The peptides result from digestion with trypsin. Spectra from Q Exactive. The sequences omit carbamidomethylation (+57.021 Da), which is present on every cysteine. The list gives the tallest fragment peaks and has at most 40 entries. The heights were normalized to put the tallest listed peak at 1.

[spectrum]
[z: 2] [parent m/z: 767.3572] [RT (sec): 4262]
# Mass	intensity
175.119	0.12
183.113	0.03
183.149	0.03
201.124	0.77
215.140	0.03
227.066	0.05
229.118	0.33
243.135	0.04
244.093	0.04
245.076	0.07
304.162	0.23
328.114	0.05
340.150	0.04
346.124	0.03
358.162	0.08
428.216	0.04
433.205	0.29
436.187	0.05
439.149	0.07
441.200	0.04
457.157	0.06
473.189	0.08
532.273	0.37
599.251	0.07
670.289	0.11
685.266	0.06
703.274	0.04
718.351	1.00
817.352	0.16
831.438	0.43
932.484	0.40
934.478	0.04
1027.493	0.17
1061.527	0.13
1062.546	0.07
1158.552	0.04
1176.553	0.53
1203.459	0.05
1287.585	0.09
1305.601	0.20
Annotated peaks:
  718.351 y5
  201.124 a2
  1176.553 y9
  831.438 y6
  932.484 y7
  532.273 y4
  229.118 b2
  433.205 y3
  304.162 y2
  1305.601 y10
  1061.527 y8
  175.119 y1
  1287.585 y10-H2O
  358.162 b3
  473.189 b4
  245.076 internal ED
  685.266 b6-H2O
  328.114 internal DET-H2O
  227.066 internal ED-H2O
  1158.552 y9-H2O
  703.274 b6
  340.150 b3-H2O
  243.135 internal LE
  215.140 internal TL
  346.124 internal DET
Peptide candidates:
#1 DLEDETLWVEER [99%]
Theoretical neutral mass: 1532.6995 Da; Intensity explained: 84%; Backbone bonds with an ion: 10 of 11
Another precursor seems to contribute: SSSLALVGTNNNDPIFAYCEK, charge 3, m/z 767.36; its peaks: y3 436.187, y4 599.251, y5 670.289, y6 817.352, y8 1027.493